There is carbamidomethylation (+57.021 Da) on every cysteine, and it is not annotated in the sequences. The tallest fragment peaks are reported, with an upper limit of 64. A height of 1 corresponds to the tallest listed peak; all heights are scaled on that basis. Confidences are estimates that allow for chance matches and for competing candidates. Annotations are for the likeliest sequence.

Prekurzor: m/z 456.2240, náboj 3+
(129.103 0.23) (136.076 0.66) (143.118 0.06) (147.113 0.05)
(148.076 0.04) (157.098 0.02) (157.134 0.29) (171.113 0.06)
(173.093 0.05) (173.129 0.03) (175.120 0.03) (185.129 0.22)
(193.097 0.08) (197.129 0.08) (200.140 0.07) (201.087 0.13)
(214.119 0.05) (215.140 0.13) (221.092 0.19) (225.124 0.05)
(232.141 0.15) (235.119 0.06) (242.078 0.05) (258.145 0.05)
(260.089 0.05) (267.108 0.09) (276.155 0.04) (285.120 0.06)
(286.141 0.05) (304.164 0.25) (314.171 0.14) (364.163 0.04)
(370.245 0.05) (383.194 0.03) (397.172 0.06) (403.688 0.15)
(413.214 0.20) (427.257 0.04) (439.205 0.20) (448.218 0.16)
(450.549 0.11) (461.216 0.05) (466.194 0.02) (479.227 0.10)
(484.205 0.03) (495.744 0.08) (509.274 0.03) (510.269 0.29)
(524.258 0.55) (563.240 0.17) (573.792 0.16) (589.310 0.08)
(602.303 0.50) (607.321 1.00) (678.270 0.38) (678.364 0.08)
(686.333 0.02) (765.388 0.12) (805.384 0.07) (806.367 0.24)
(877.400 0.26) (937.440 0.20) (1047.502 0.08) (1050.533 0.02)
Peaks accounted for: 136.076 [Imm-Y], 524.258 [y10++], 602.303 [y12++], 678.270 [y6+], 877.400 [y8+], 806.367 [y7+], 129.103 [internal-GV-CO], 439.205 [y8++], 221.092 [b2+], 563.240 [y5+], 448.218 [y4+], 573.792 [y11++], 232.141 [y2+], 403.688 [y7++], 450.549 [precursor-NH3+++], 193.097 [a2+], 495.744 [y9++], 1047.502 [y10+], 200.140 [internal-AK], 171.113 [internal-GL], 143.118 [internal-GL-CO], 214.119 [internal-GVG], 370.245 [internal-GLAK], 175.120 [y1+], 157.098 [internal-GV]
Assignment: YGVGLAKDDSEGR (0.99)
Modified residues: none
Precursor mass error: -1.7 ppm
Explained intensity: 52%
Bond coverage: 11 of 12
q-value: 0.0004
Probably co-isolated: LAELGDSAPPHEK (3+), giving 147.113 [y1+], 185.129 [b2+], 276.155 [y2+], 314.171 [b3+], 413.214 [y3+], 427.257 [b4+], 510.269 [y4+], 607.321 [y5+], 686.333 [b7+], 765.388 [y7+], 937.440 [y9+]

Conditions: The protein sample was treated with trypsin for digestion. Instrument and fragmentation method: Q Exactive, HCD.